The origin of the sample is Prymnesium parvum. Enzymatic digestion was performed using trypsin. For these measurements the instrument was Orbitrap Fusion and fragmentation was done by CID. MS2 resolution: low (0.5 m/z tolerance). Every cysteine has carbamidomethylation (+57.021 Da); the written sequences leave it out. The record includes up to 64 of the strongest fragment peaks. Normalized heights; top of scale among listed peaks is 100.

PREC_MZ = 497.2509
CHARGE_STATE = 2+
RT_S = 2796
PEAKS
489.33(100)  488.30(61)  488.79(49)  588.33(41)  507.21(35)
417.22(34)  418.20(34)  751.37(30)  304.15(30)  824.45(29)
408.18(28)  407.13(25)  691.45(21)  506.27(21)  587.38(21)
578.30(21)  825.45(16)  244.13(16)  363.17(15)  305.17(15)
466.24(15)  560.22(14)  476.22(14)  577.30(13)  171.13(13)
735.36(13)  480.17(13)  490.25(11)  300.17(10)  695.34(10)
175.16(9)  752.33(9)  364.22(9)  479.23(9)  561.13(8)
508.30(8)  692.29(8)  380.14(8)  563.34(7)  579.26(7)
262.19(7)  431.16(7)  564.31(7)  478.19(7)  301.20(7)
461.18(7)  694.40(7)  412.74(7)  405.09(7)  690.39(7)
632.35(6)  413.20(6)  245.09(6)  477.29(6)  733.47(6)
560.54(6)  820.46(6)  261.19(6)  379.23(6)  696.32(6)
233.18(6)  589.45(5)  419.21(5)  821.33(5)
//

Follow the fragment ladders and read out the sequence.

A neutral mass of 992.487 Da follows from the precursor at m/z 497.2509 with charge 2+.

y series, C-terminal end first, starting from the mass of water plus a proton (19.018):
y1 175.16: +156.14 = R
y2 304.15: +128.99 = E
y3 417.22: +113.07 = L/I
y5 587.38: +170.16 = a mass that would fit A + V, or G + L/I
The whole peptide (MH+) lies 406.11 above the last y ion, matching residues not identified by this step

The b series is read from the N-terminus and starts from a proton (1.007):
b ion 244.13: +243.12 = a mass that would fit D + K/Q, or E + N, or G + W, or R + S
b ion 407.13: +163.00 = Y
b ion 506.27: +99.14 = V
b ion 577.30: +71.03 = A
b ion 690.39: +113.09 = L/I
Remainder from the last b ion to MH+ minus water: 285.09 = a mass that would fit E + R, or V + W

From these steps alone: [243.12 Da]YVALER. Read L as L or I.

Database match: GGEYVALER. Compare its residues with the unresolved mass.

GGE weighs 243.086, for the gap of 243.12.
The whole peptide comes to 992.493 Da, against 992.487 measured.

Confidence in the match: 0.98
Assignments: y1 (175.16) | y2 (304.15) | y3 (417.22) | y5 (587.38) | b3 (244.13) | b4 (407.13) | b5 (506.27) | b6 (577.30) | b7 (690.39) | y6-NH3 (733.47) | a4 (379.23)